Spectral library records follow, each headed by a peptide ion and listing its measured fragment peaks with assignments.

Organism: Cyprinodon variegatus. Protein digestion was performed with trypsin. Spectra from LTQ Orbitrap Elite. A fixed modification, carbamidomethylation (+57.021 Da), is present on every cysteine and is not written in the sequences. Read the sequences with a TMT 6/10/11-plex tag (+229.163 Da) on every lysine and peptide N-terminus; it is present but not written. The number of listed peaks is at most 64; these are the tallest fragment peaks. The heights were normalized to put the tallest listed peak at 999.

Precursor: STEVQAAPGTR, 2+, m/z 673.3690
158.092 72 y1-17
161.854 55
162.586 56
173.150 60
175.119 204 y1
186.152 81
188.160 59
206.322 61
230.170 510 intact tag
235.618 62
248.181 119
251.247 596
253.242 560
255.249 999
255.261 491
256.129 57 internal-PGT
257.255 382
257.268 238
261.269 199
273.156 69
283.216 51
316.162 57 y3-17
317.037 49
323.122 52
376.276 58
381.312 65
404.814 50
413.215 336 y4-17
429.089 539
430.241 205 y4
431.659 56
436.112 78
438.908 57
445.774 301
479.160 69
547.291 308 b3
572.314 66 y6
580.667 75
603.748 79
645.351 104
646.360 345 b4
678.306 65
698.900 64
700.371 125 y7
708.557 73
716.859 69
735.053 68
774.421 309 b5
796.316 69
822.148 69
845.462 267 b6
931.955 118
947.175 80
956.438 83
1001.941 83
1049.749 82
1116.560 94
1159.102 93
1173.573 107
1178.136 87
1188.595 361
1190.612 863
1223.225 91
1301.146 87
Conf.: 99%

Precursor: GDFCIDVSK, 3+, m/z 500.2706
111.045 25
116.017 161
120.081 295 imm(F)
133.043 350 imm(C(cam))
133.086 49
155.071 62
173.150 26
175.119 20
187.108 141 internal-VS
230.170 251 intact tag
233.223 22
246.127 65
251.248 358
253.242 345
255.248 364
255.261 295
255.886 20
257.255 176
257.268 174
261.151 26
261.268 104
271.238 22
287.192 53 b1
330.235 43
368.282 23
375.839 23
376.276 248 y1
402.219 999 b2
417.793 20
429.090 111
433.751 19
435.779 23
463.308 859 y2
472.991 25
494.312 20
494.496 20
518.331 21
521.292 240 a3
544.366 27 y3-18
549.287 590 b3
562.376 246 y3
566.314 263
568.351 22
593.408 23
601.328 23
618.310 293
623.122 25
649.011 22
665.328 24
673.290 19
677.403 373 y4
681.322 472 a4
709.318 582 b4
726.303 27
794.406 53
830.090 30
842.565 23
879.231 31
937.430 292 b6
1026.081 24
1076.442 27
1189.489 29
1381.035 31
1423.317 40
Conf.: 99%

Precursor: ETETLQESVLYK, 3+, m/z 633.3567
101.071 140 imm(Q)
136.076 108 imm(Y)
175.144 144
185.092 150
213.087 489
230.170 638 intact tag
241.081 98
244.109 91
251.247 567
253.242 582
255.248 999
255.261 514
257.255 308
257.268 329
259.261 162
261.268 154
276.192 129
316.131 95
376.276 682 y1
390.235 117
409.155 124
427.164 227
429.089 568
447.256 160
505.316 284
539.339 657 y2
589.303 405 b3
589.698 102
604.386 208
611.382 136
635.629 85
652.423 558 y3
662.352 124 a4
672.338 225 b4-18
690.217 121
690.351 869 b4
726.255 85
751.448 186
761.256 91
780.710 105
803.438 428 b5
806.731 103
820.920 84
821.053 148
838.526 96 y5
843.769 87
856.109 89
960.855 99
1011.818 95
1050.505 99
1060.540 88 b7
1084.659 125
1116.653 98
1171.849 97
1252.038 97
1279.341 113
1283.756 104
1380.725 116
1426.257 100
1438.857 105
1448.665 116
1662.525 136
1742.747 116
1830.102 151
Conf.: 99%

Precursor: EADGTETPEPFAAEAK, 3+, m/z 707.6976
102.055 155 imm(E)
120.081 142 imm(F)
141.066 36
173.092 49
181.097 35 internal-TP-18
185.092 41
199.108 275 internal-TP
213.087 84
217.134 811 internal-PF-28
219.113 96 internal-FA
227.103 418 internal-PE
230.170 566 intact tag
245.128 479 internal-PF
251.248 467
255.249 748
255.261 544
257.255 242
257.268 335
261.269 217
272.124 44 internal-AAE
316.165 287 internal-PFA
324.156 55 internal-PEP
328.150 34 internal-ETP
331.218 84 a1
334.166 40
343.172 93
359.213 271 b1
376.276 571 y1
387.203 57 internal-PFAA
402.255 51 a2
407.693 53
429.089 130
430.250 122 b2
447.313 696 y2
449.211 47
467.220 43
545.277 602 b3
576.356 559 y3
602.297 356 b4
647.392 728 y4
657.341 122
659.318 58
675.350 226 a5
685.335 275 b5-18
703.346 650 b5
718.429 749 y5
780.390 41 y13-17^2
804.393 361 a6
814.372 50 b6-18
832.388 999 b6
865.498 283 y6
887.422 62
889.405 180
905.439 265 a7
915.426 425 b7-18
933.435 620 b7
962.550 401 y7
984.481 104
1131.532 200 a9
1141.510 45 b9-18
1159.534 359 b9
1428.574 37
1538.649 34
1830.857 40
Conf.: 99%